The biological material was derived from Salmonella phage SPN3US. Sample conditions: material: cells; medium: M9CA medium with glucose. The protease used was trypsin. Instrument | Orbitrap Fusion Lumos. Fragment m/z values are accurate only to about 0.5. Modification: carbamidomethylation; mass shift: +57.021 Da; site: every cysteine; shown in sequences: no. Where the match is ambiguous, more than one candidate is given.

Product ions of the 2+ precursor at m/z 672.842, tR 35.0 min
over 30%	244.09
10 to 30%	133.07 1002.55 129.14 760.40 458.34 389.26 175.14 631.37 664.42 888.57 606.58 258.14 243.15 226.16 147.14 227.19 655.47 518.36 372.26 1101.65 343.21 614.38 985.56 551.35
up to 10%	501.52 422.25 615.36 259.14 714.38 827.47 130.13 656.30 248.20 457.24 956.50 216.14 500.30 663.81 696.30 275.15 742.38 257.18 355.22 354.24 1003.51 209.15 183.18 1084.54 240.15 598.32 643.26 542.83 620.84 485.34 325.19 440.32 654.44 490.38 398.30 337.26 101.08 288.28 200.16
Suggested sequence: DQVNKELENQK (confidence 0.99)
Formula: C55H93N17O22
Calculated mass: 1343.6681 Da
Intensity explained: 62%
Backbone bonds with an ion: 9 of 10
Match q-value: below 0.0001
Measured neutral mass: 1343.669 Da
Marked peaks: y1 = 147.14 | y2 = 275.15 | y3 = 389.26 | y4 = 518.36 | y5 = 631.37 | y6 = 760.40 | y7 = 888.57 | y8 = 1002.55 | y9 = 1101.65 | y9++ = 551.35 | b2 = 244.09 | b3 = 343.21 | b4 = 457.24 | b6 = 714.38 | b7 = 827.47 | b8 = 956.50 | y1-H2O = 129.14 | y2-H2O = 257.18 | y2-NH3 = 258.14 | y3-NH3 = 372.26 | y4-H2O = 500.30 | y5-NH3 = 614.38 | y6-H2O = 742.38 | y8-NH3 = 985.56 | y9-NH3 = 1084.54 | y10-H2O++ = 606.58 | b2-H2O = 226.16 | b3-H2O = 325.19 | b4-NH3 = 440.32 | b6-H2O = 696.30 | a2 = 216.14 | y8 isotope = 1003.51